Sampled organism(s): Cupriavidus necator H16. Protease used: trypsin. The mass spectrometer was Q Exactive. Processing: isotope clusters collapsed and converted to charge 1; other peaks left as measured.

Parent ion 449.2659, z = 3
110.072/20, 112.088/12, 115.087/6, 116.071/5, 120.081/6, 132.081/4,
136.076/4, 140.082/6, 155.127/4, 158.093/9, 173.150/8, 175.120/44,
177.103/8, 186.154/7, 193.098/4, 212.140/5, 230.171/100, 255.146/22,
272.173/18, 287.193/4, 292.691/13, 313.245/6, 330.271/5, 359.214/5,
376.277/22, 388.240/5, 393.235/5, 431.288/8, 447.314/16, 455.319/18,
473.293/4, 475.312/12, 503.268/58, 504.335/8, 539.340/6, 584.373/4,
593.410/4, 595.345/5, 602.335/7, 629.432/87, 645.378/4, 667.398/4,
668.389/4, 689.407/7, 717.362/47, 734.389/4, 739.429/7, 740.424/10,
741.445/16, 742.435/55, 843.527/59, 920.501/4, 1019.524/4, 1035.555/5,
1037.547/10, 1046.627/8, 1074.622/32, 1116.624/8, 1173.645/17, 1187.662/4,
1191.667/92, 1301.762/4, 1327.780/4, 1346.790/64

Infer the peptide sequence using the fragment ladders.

Precursor m/z = 449.2659, charge = 3+, neutral mass = 1344.776 Da.

Take water plus a proton (19.018) as the start and read the y series from the C-terminus:
y1 175.120: +156.102 = R
y2 272.173: +97.053 = P
y3 629.432: +357.259 = K(+229.16)
y5 843.527: +214.095 = possibly D + V
Subtract the last y ion from the whole peptide (MH+): 502.26 = possibly S + W, after taking off the terminal +229.16

b series, N-terminal residue first, counted from a proton (1.007):
b1 287.193: +286.186 = G with the terminal +229.16
b2 388.240: +101.047 = T
b3 503.268: +115.028 = D
b4 602.335: +99.067 = V
b5 717.362: +115.027 = D
b6 1074.622: +357.260 = K(+229.16)
How far from the last b ion to MH+ minus water? 253.15 = possibly P + R

The peptide assignment is (+229.16)-GTDVDK(+229.16)PR, for which the calculated mass is 1344.777 Da.

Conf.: 0.99
Labelled peaks: 112.088 Imm-R-NH3, 158.093 y1-NH3, 175.120 y1, 230.171 intact tag, 255.146 y2-NH3, 272.173 y2, 287.193 b1, 388.240 b2, 503.268 b3, 602.335 b4, 629.432 y3, 717.362 b5, 843.527 y5, 1046.627 a6, 1074.622 b6